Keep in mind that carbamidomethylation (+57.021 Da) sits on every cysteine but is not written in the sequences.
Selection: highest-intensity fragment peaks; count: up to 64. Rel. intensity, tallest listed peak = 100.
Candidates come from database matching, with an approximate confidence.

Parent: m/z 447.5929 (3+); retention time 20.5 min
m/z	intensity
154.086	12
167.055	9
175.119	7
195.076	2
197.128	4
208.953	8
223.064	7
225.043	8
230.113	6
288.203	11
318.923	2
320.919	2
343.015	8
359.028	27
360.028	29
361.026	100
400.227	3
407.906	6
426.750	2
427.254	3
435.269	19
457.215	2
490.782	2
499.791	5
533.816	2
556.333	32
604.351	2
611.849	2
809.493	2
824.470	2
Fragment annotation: 556.33 y9²⁺ | 435.27 y7²⁺ | 288.20 y2 | 175.12 y1 | 230.11 b2 | 499.79 y8²⁺ | 611.85 y10-NH3²⁺ | 490.78 y8-H2O²⁺
Best candidate: TQLEPKRAELR
Assignment confidence: firm
Molecular formula: C57H101N19O18; Share of listed intensity explained: 26%; Bond coverage: 5 of 10; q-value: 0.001; Neutral mass: 1339.757 Da

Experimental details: organism=Salmo salar. Sample details: material: blood plasma. The enzyme used for digestion was trypsin. Run on Q Exactive.